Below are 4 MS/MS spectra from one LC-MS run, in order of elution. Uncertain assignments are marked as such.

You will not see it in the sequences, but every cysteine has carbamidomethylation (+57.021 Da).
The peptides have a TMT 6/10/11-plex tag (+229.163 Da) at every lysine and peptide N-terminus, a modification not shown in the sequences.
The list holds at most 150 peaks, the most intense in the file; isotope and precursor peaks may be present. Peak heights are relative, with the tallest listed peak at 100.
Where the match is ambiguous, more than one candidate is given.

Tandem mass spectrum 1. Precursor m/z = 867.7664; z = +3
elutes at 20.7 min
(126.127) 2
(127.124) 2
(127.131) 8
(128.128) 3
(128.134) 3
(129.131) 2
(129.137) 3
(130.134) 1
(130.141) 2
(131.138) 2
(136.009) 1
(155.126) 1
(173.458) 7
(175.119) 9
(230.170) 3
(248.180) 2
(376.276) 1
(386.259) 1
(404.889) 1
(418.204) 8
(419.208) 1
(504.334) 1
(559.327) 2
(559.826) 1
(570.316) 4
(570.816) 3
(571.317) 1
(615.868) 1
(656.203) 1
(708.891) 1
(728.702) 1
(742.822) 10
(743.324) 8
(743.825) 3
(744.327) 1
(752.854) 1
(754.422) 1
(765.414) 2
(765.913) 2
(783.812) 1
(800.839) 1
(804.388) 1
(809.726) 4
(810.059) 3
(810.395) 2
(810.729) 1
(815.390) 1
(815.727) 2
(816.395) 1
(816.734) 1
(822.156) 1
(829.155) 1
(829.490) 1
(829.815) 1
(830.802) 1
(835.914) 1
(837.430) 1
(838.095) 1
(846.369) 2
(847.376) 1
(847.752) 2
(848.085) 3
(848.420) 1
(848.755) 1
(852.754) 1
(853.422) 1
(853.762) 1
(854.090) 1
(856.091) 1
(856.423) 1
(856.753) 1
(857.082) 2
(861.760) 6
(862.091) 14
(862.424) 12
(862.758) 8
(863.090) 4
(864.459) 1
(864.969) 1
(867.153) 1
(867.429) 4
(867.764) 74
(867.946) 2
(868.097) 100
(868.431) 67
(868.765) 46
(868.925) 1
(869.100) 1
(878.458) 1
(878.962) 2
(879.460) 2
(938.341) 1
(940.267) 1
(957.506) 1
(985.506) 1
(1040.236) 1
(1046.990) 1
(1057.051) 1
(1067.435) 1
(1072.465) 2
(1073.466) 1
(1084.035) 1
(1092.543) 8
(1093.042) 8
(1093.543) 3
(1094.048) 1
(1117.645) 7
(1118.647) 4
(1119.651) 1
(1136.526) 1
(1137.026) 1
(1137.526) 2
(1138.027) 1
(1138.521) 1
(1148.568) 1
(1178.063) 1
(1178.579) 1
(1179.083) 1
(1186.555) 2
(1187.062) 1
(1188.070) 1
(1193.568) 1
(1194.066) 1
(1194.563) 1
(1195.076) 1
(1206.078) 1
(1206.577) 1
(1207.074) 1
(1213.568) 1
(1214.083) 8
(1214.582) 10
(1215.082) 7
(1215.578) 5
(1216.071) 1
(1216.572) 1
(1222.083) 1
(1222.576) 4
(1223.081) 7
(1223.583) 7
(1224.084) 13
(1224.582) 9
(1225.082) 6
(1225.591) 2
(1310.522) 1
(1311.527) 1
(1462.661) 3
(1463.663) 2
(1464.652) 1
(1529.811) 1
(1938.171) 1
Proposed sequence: unknown
Precursor neutral mass: 2600.277 Da

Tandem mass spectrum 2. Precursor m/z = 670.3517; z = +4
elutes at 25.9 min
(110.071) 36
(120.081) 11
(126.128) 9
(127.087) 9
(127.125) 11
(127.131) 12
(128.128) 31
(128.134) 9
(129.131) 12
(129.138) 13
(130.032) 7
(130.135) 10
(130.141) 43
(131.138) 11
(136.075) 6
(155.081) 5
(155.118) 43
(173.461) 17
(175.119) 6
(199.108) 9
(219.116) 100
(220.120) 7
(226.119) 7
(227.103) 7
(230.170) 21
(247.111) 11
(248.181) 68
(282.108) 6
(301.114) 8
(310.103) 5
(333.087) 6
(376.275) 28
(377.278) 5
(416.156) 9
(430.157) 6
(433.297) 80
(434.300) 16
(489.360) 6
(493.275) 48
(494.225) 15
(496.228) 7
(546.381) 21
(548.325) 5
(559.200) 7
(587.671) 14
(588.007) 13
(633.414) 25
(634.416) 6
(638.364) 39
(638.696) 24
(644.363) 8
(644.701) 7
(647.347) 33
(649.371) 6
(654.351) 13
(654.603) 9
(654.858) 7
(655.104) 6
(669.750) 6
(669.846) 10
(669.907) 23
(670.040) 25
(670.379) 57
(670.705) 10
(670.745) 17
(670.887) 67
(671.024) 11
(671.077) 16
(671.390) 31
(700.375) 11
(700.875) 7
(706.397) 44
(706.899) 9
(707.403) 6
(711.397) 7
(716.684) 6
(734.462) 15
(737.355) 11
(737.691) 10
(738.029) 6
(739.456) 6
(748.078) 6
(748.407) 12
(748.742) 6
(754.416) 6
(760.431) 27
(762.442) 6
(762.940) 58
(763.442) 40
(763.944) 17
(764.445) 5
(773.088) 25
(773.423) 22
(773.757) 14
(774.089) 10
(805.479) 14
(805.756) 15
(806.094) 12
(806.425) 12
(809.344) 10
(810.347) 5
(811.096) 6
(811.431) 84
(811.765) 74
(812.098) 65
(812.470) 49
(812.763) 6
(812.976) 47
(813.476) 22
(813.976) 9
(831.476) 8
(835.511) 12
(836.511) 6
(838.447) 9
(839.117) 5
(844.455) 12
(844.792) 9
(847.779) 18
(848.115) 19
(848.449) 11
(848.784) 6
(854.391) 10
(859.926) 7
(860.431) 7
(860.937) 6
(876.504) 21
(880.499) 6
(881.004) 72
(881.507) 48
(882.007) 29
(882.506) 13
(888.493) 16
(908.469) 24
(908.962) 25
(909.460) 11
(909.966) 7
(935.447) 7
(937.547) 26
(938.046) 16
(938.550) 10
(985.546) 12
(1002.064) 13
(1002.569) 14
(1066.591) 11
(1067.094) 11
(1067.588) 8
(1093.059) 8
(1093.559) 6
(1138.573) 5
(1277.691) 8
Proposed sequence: M[+15.9949]VN[+0.9840]GQEELHVISMETTSIGK
Assignment confidence: 50%
Next best: M[+15.9949]VNGQ[+0.9840]EELHVISMETTSIGK, probability 25%; M[+15.9949]VNGQEELHVISMETTSIGK as its M+1 isotope, probability 15%
Protein: Protein-glutamine gamma-glutamyltransferase 4 (TGM4, P49221)
Position in protein: 400-419
Taxon: Homo sapiens
Precursor neutral mass: 2677.378 Da
Identified fragments for the leading candidate: 110.071 is imm(H); 126.128 is reporter; 127.125 is reporter; 127.131 is reporter; 128.128 is reporter; 128.134 is reporter; 129.131 is reporter; 129.138 is reporter; 130.135 is reporter; 130.141 is reporter; 131.138 is reporter; 230.170 is tag ion; 376.275 is y1; 377.278 is y1 iso1; 433.297 is y2; 434.300 is y2 iso1; 546.381 is y3; 633.414 is y4; 634.416 is y4 iso1; 654.351 is precursor-CH4SO(4+); 654.603 is precursor-CH4SO(4+) iso1; 654.858 is precursor-CH4SO(4+) iso2; 655.104 is precursor-CH4SO(4+) iso3; 734.462 is y5; 835.511 is y6; 836.511 is y6 iso1; 1093.059 is y18-H2O(2+); 1093.559 is y18-H2O(2+) iso1; 1277.691 is y10-H2O

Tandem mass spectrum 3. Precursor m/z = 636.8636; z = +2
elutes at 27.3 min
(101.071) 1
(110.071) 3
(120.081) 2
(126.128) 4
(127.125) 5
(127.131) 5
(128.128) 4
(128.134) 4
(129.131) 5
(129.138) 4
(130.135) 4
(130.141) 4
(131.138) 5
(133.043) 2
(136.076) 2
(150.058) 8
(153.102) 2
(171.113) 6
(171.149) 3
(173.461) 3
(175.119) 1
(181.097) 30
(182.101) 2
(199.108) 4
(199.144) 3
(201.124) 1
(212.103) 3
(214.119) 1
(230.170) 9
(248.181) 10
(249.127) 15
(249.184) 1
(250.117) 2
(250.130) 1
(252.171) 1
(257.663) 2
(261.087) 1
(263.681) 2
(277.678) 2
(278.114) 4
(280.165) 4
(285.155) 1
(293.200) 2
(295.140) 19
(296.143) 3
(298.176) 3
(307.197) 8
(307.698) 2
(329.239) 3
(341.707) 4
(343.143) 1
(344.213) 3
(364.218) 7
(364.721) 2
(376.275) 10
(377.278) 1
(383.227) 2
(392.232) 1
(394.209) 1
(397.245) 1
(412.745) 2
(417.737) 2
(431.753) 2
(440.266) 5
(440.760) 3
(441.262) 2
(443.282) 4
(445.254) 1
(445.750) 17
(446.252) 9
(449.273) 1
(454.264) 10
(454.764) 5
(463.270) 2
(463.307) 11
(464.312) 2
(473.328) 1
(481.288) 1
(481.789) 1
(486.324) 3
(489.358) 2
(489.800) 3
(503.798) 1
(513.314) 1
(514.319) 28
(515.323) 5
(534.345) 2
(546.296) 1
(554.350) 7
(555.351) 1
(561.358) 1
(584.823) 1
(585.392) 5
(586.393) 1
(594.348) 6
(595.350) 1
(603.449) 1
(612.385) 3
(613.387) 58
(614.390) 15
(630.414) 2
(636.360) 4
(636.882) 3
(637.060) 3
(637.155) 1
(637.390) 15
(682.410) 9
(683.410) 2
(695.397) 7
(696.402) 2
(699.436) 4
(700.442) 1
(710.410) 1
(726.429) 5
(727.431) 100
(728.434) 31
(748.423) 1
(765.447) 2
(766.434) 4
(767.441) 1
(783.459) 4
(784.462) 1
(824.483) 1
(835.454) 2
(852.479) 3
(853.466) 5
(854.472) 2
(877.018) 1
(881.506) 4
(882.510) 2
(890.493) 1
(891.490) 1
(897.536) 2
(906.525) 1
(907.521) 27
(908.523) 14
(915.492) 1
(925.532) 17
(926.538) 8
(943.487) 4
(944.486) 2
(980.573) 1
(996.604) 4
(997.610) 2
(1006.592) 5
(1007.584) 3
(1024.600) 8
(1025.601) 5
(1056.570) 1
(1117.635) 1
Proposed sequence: VNAVNPTVVM
Assignment confidence: 99%
Mods: only the fixed ones
Protein: L-xylulose reductase (DCXR, Q7Z4W1)
Position in protein: 174-183
Taxon: Homo sapiens
Precursor neutral mass: 1271.713 Da
Order taken from the database: none
Identified fragments: 126.128 is reporter; 127.125 is reporter; 127.131 is reporter; 128.128 is reporter; 128.134 is reporter; 129.131 is reporter; 129.138 is reporter; 130.135 is reporter; 130.141 is reporter; 131.138 is reporter; 150.058 is y1; 171.113 is int. AV; 171.149 is int. VV-CO; 181.097 is int. PT-H2O; 182.101 is int. PT-H2O iso1; 199.108 is int. PT; 199.144 is int. VV; 201.124 is int. TV; 212.103 is int. NP; 214.119 is int. VN; 230.170 is tag ion; 249.127 is y2; 250.130 is y2 iso1; 280.165 is int. PTV-H2O; 285.155 is int. NAV; 298.176 is int. PTV; 329.239 is b1; 397.245 is int. PTVV; 443.282 is b2; 486.324 is a3; 514.319 is b3; 515.323 is b3 iso1; 546.296 is y5; 585.392 is a4; 586.393 is a4 iso1; 613.387 is b4; 614.390 is b4 iso1; 699.436 is a5; 700.442 is a5 iso1; 710.410 is b5-NH3; 727.431 is b5; 728.434 is b5 iso1; 824.483 is b6; 897.536 is a7; 907.521 is b7-H2O; 908.523 is b7-H2O iso1; 925.532 is b7; 926.538 is b7 iso1; 996.604 is a8; 997.610 is a8 iso1; 1006.592 is b8-H2O; 1024.600 is b8; 1025.601 is b8 iso1

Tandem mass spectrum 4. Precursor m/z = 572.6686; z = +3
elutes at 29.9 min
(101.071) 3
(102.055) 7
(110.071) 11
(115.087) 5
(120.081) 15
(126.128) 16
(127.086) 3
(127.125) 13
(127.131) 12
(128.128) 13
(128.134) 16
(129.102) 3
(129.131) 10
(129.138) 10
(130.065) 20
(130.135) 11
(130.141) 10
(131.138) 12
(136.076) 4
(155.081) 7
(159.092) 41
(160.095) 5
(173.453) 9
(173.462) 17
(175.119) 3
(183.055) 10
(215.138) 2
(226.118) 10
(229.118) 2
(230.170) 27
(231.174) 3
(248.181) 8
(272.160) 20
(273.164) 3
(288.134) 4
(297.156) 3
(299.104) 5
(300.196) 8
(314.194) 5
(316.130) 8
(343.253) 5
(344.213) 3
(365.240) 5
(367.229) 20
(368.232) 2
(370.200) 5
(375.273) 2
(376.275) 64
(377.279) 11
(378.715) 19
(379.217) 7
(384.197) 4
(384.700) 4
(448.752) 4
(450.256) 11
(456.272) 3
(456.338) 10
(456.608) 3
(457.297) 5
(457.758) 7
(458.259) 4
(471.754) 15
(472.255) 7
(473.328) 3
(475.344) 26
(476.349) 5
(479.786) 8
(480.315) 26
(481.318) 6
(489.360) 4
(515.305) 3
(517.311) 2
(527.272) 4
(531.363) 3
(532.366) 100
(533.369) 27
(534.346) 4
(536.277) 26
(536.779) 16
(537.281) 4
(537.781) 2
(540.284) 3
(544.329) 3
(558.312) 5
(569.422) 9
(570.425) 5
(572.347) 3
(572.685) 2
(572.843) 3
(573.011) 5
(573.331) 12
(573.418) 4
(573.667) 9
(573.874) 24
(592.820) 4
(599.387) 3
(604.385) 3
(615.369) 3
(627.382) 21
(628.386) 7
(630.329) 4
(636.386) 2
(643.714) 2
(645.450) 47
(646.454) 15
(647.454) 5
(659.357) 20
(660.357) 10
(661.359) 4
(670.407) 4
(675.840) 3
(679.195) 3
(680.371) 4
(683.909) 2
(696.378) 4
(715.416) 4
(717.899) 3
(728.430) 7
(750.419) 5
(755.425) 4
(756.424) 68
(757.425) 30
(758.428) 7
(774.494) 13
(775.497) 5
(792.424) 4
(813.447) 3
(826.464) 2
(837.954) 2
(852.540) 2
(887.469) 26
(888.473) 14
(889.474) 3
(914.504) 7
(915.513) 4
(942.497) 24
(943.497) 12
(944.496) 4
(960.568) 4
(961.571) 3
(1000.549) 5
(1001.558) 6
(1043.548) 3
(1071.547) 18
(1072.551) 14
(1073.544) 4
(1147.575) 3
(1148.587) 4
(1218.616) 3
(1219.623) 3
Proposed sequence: HLFEWELGVK
Assignment confidence: 99%
Mods: only the fixed ones
Protein: Actin-related protein T2 (ACTRT2, Q8TDY3)
Position in protein: 92-101
Taxon: Homo sapiens
Precursor neutral mass: 1714.984 Da
Order taken from the database: none
Identified fragments: 102.055 is imm(E); 110.071 is imm(H); 120.081 is imm(F); 126.128 is reporter; 127.125 is reporter; 127.131 is reporter; 128.128 is reporter; 128.134 is reporter; 129.131 is reporter; 129.138 is reporter; 130.135 is reporter; 130.141 is reporter; 131.138 is reporter; 159.092 is imm(W); 160.095 is imm(W) iso1; 230.170 is tag ion; 231.174 is tag ion iso1; 288.134 is int. EW-CO; 314.194 is b3(2+); 316.130 is int. EW; 367.229 is b1; 368.232 is b1 iso1; 376.275 is y1; 377.279 is y1 iso1; 378.715 is b4(2+); 379.217 is b4(2+) iso1; 471.754 is b5(2+); 472.255 is b5(2+) iso1; 475.344 is y2; 476.349 is y2 iso1; 480.315 is b2; 481.318 is b2 iso1; 527.272 is b6-H2O(2+); 532.366 is y3; 533.369 is y3 iso1; 536.277 is b6(2+); 536.779 is b6(2+) iso1; 537.281 is b6(2+) iso2; 537.781 is b6(2+) iso3; 592.820 is b7(2+); 599.387 is a3; 627.382 is b3; 628.386 is b3 iso1; 645.450 is y4; 646.454 is y4 iso1; 647.454 is y4 iso2; 728.430 is a4; 756.424 is b4; 757.425 is b4 iso1; 758.428 is b4 iso2; 774.494 is y5; 775.497 is y5 iso1; 914.504 is a5; 915.513 is a5 iso1; 942.497 is b5; 943.497 is b5 iso1; 944.496 is b5 iso2; 960.568 is y6; 961.571 is y6 iso1; 1043.548 is a6; 1071.547 is b6; 1072.551 is b6 iso1

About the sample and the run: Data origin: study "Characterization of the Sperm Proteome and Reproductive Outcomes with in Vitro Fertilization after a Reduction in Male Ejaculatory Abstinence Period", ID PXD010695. Taxon: Homo sapiens. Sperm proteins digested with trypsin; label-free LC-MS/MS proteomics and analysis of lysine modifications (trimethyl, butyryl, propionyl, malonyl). Recorded for this sample: material: sperm from semen; clinical group: normal. The proteins had been digested by trypsin. The mass spectrometer used was Orbitrap Fusion, with HCD as the fragmentation method.